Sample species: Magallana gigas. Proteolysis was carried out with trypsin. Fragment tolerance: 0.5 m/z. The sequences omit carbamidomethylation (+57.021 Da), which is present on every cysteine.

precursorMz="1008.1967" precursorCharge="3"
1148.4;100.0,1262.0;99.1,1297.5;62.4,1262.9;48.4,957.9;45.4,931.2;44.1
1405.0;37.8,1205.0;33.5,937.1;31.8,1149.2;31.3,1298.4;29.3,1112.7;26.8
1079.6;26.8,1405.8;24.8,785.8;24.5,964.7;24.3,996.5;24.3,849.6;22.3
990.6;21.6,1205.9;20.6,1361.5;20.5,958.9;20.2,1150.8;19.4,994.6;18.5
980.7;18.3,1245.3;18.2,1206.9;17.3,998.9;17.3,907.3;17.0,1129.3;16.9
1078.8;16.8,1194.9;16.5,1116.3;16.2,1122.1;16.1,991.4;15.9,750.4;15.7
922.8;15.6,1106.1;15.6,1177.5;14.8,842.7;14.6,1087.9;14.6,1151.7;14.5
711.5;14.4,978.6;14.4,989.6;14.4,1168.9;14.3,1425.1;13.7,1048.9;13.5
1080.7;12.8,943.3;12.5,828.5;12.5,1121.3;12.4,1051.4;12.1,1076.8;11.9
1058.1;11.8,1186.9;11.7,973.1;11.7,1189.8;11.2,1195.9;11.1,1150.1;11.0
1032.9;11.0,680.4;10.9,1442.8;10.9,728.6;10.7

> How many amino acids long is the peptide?
Peptide length = 27 residues.

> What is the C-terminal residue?
The residue is arginine (R).

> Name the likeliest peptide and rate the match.
LTSQANIAQVLAELKEYATEVDVDFVR [very high, 99%]

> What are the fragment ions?
b7-NH3 at 711.5; b7 at 728.6; y6 at 750.4; y14 2+ at 842.7; y7 at 849.6; y15 2+ at 907.3; b17 2+ or y25 3+ at 937.1; y8 at 978.6; y18 2+ at 1048.9; y9 at 1079.6; y9 iso1 at 1080.7; b20 2+ at 1087.9; y19 2+ at 1112.7; y20 2+ at 1148.4; y10 at 1150.8; y10 iso1 at 1151.7; b22 2+ at 1194.9; y21 2+ at 1205.0; y22 2+ at 1262.0; y23 2+ at 1297.5; y24 2+ at 1361.5; y25 2+ at 1405.0; b26 2+ at 1425.1; y12 at 1442.8

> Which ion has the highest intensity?
m/z 1148.4 represents y20 2+, namely the last 20 residues (AQVLAELKEYATEVDVDFVR), charge 2+.